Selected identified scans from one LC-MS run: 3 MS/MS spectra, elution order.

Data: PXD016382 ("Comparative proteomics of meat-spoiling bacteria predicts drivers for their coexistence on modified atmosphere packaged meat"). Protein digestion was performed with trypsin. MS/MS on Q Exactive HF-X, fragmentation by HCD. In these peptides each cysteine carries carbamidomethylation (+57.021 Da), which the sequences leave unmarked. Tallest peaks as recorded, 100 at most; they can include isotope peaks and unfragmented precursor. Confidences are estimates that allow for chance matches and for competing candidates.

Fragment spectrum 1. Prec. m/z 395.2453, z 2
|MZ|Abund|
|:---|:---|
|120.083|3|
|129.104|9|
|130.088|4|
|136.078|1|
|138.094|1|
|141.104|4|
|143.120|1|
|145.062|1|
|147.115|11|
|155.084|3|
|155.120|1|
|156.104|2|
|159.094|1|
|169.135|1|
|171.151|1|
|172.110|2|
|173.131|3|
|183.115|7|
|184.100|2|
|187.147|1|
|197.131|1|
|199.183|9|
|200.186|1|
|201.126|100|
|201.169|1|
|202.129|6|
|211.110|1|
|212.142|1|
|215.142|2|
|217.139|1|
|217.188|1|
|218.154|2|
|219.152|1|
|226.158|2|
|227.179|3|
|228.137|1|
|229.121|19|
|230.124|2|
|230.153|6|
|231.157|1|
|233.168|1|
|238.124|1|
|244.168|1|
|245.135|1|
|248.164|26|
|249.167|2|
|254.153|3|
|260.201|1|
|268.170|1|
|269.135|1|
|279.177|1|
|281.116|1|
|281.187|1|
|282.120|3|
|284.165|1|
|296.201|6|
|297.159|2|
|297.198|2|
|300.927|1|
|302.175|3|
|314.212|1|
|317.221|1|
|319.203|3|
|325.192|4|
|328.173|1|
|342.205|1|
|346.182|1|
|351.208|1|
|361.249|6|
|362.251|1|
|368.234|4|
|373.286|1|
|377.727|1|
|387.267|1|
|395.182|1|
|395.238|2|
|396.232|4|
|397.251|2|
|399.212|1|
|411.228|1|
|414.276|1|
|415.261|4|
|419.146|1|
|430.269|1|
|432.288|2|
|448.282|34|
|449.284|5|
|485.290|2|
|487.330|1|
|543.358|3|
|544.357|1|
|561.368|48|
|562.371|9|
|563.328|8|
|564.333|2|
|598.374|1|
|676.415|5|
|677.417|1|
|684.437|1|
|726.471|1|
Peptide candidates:
- DLISITK (very strong, 99%)
Bonds covered: 5 of 6 | Order not fixed by the main ion series: D1-L2
Assigned peaks: 201.126 a2, 561.368 y5, 448.282 y4, 248.164 y2, 229.121 b2, 147.115 y1, 562.371 y5 13C, 129.104 y1-H2O, 199.183 int(LI-CO), 361.249 y3, 202.129 a2 13C, 230.153 y2-H2O, 449.284 y4 13C, 130.088 y1-NH3, 415.261 int(ISIT), 543.358 y5-H2O, 227.179 int(LI), 302.175 int(SIT), 215.142 int(IT), 249.167 y2 13C, 230.124 b2 13C, 314.212 a3, 430.269 y4-H2O, 281.187 y5++, 362.251 y3 13C, 342.205 b3, 284.165 int(SIT-H2O), 187.147 int(IT-CO), 197.131 int(IT-H2O), 411.228 b4-H2O, 200.186 int(LI-CO) 13C, 211.110 b2-H2O, 544.357 y5-H2O 13C, 231.157 y2-H2O 13C

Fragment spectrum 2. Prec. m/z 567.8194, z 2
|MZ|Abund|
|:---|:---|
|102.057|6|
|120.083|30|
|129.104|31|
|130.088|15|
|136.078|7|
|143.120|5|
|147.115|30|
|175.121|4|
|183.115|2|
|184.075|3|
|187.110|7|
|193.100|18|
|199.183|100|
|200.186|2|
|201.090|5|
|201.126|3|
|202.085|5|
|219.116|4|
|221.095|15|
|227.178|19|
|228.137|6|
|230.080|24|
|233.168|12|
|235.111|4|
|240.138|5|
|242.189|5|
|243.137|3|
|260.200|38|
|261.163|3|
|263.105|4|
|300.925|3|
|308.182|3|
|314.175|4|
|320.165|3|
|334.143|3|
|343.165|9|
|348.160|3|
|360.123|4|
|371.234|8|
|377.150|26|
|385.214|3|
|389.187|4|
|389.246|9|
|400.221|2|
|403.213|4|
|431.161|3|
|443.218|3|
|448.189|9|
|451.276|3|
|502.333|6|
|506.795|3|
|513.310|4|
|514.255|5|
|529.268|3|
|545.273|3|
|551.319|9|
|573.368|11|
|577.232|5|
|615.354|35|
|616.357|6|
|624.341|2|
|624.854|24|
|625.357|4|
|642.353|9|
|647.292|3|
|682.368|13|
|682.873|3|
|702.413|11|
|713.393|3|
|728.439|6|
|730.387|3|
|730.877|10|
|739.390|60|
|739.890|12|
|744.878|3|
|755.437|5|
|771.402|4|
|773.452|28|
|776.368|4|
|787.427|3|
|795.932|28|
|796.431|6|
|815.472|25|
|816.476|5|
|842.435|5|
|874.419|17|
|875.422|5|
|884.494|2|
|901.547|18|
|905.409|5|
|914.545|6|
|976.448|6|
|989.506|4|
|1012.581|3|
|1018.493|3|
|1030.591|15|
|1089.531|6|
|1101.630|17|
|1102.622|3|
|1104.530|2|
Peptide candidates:
- GYVSLPELTR (strong, 90%)
Bonds covered: 5 of 9 | Order not fixed by the main ion series: G1-Y2, P6-T9
Assigned peaks: 615.354 y5, 815.472 y7, 193.100 a2, 221.095 b2, 136.078 imm(Y), 616.357 y5 13C, 914.545 y8, 102.057 imm(E), 728.439 y6, 816.476 y7 13C, 389.187 b4-H2O, 175.121 y1, 320.165 b3, 308.182 y5++
Likely also present: IINDFAEKAEALEIK [z=3] - 147.115 y1, 227.178 b2, 260.200 y2, 389.246 y3, 502.333 y4, 573.368 y5, 702.413 y6, 773.452 y7, 901.547 y8, 1030.591 y9, 1101.630 y10

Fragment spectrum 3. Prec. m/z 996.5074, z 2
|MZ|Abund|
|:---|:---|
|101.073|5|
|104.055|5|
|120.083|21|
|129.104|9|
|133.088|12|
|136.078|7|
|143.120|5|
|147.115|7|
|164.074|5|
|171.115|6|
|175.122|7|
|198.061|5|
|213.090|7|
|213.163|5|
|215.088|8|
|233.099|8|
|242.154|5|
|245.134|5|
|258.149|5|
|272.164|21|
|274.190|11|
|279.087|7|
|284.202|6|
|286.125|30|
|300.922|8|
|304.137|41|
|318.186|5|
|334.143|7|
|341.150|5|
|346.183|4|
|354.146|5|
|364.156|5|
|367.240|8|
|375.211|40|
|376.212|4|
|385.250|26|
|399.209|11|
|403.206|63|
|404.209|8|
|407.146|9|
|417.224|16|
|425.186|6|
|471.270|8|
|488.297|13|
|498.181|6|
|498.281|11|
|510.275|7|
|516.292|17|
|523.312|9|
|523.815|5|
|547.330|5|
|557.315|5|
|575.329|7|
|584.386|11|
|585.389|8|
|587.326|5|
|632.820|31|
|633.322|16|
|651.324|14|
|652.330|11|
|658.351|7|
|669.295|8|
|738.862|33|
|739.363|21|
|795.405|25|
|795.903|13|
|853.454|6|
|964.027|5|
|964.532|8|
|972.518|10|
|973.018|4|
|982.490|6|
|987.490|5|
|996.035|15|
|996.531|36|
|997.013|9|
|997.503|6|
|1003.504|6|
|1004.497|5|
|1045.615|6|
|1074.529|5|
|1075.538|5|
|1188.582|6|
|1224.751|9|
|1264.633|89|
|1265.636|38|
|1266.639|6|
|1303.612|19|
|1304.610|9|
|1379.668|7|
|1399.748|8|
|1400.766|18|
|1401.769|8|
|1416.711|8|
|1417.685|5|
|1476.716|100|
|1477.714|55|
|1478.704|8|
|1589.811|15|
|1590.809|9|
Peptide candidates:
- MTAVLPDPGQELTESFTR (very strong, 99%)
Bonds covered: 10 of 17 | Protein match: SNF2 helicase associated domain-containing protein (RAK27_05720, A0AAW9JRB4) | Taxon: Carnobacterium maltaromaticum | Order not fixed by the main ion series: M1-T2, P8-Q10, L12-E14, S15-T17
Assigned peaks: 1476.716 y13, 1264.633 y11, 403.206 b4, 1477.714 y13 13C, 304.137 b3, 375.211 a4, 1265.636 y11 13C, 738.862 y13++, 632.820 y11++, 286.125 b3-H2O, 385.250 int(TAVL), 795.405 y14++, 272.164 int(TAV), 739.363 y13++ 13C, 120.083 imm(F), 516.292 b5, 633.322 y11++ 13C, 1589.811 y14, 488.297 a5, 795.903 y14++ 13C, 498.281 b5-H2O, 1590.809 y14 13C, 404.209 b4 13C, 233.099 b2, 215.088 b2-H2O, 1379.668 y12, 175.122 y1, 510.275 y4, 213.090 int(PD), 853.454 y7, 284.202 int(AVL), 982.490 y8, 1266.639 y11 13C2, 101.073 imm(Q), 104.055 imm(M), 364.156 int(ESF), 213.163 int(VL), 987.490 prec-H2O++, 376.212 a4 13C
Likely also present: GLFSGLINNASDANINDVR [z=2] - 171.115 b2, 274.190 y2, 318.186 b3, 575.329 b6, 1074.529 y10, 1188.582 y11